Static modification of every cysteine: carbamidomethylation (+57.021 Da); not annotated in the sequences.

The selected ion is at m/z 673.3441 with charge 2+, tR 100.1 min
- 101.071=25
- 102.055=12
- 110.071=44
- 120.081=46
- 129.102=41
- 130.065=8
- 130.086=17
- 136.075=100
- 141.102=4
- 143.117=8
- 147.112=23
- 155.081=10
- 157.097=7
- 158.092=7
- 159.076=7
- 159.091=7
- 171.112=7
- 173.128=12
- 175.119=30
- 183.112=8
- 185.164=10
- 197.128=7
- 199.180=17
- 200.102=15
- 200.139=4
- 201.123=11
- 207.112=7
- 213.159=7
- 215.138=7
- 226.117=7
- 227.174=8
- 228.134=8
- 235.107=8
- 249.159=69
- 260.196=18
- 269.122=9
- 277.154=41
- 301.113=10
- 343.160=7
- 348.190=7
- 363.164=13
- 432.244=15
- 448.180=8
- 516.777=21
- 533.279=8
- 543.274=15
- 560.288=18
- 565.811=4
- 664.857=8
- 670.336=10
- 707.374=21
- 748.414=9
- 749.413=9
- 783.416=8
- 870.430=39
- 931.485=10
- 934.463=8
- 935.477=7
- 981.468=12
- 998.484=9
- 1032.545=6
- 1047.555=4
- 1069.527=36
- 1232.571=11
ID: LYAQYFQGDLK
Confidence: 0.99
Modifications: none; Precursor mass error: +1.7 ppm; Explained intensity: 59%; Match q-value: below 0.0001; Protein match: [Pyruvate dehydrogenase (acetyl-transferring)] kinase isozyme 1, mitochondrial (Pdk1, Q8BFP9); Organism: Mus musculus; Stretches of unproven order: L1-Y2, F6-Q7, G8-D9
Ion assignments: y1 = 147.112 | y2 = 260.196 | y4 = 432.244 | y6 = 707.374 | y7 = 870.430 | y8 = 998.484 | y9 = 1069.527 | b2 = 277.154 | b3 = 348.190 | y1-18 = 129.102 | y1-17 = 130.086 | y5-17 = 543.274 | y8-17 = 981.468 | a2 = 249.159 | internal AQ = 200.102 | internal YA-28 = 207.112 | internal YA = 235.107 | internal QGD = 301.113 | internal YAQ = 363.164 | internal FQGD = 448.180 | immonium Q = 101.071 | immonium F = 120.081 | immonium Y = 136.075

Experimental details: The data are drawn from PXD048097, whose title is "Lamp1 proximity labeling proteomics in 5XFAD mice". The sample analysed here came from Mus musculus. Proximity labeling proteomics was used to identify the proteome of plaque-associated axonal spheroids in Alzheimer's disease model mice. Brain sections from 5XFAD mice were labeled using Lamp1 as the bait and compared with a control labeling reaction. Sample conditions: treatment: proximity labeling with Lamp1 bait. Digest: trypsin. The spectra come from Q Exactive, and fragmentation was by HCD.